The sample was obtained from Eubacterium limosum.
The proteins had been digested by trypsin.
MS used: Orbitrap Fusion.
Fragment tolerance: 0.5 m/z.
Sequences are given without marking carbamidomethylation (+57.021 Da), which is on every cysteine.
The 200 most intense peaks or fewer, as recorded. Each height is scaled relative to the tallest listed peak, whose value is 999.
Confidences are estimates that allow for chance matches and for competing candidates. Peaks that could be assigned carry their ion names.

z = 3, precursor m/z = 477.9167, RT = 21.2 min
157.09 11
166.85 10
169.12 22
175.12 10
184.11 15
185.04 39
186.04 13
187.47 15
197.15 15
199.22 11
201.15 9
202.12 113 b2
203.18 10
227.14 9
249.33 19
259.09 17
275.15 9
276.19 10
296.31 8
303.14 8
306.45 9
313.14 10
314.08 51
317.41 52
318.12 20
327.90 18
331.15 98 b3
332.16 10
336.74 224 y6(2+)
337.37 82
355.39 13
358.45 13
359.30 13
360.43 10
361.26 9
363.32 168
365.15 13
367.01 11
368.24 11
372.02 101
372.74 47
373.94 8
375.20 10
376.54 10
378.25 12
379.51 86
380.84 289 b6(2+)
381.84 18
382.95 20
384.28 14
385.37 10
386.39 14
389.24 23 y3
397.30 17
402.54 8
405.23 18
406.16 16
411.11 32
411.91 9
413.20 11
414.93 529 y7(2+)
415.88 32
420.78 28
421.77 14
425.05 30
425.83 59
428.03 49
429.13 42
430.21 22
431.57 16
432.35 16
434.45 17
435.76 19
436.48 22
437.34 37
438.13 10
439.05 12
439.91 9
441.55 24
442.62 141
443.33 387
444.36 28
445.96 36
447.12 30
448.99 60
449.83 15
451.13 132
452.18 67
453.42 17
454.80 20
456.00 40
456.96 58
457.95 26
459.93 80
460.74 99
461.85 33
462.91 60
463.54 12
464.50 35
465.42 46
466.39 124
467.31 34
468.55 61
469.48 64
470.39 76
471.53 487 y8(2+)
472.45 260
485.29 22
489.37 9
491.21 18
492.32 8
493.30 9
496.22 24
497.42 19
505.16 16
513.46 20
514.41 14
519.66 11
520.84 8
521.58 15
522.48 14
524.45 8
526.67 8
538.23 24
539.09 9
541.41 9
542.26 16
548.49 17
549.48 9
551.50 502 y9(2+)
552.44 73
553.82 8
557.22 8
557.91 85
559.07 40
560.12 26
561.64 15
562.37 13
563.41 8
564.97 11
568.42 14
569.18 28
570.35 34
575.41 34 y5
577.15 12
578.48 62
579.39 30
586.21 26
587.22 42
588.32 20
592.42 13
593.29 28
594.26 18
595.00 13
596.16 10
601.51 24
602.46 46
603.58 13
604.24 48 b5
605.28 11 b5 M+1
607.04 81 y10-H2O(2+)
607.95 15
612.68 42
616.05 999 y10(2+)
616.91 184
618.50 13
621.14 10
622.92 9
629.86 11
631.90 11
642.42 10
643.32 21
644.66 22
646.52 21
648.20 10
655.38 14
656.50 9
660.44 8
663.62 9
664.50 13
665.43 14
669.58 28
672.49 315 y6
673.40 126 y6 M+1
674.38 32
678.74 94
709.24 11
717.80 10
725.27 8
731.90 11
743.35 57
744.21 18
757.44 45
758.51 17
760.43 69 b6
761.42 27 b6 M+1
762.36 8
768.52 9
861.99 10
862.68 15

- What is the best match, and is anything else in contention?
  SNECLRPVSITR
Estimated confidence: 0.99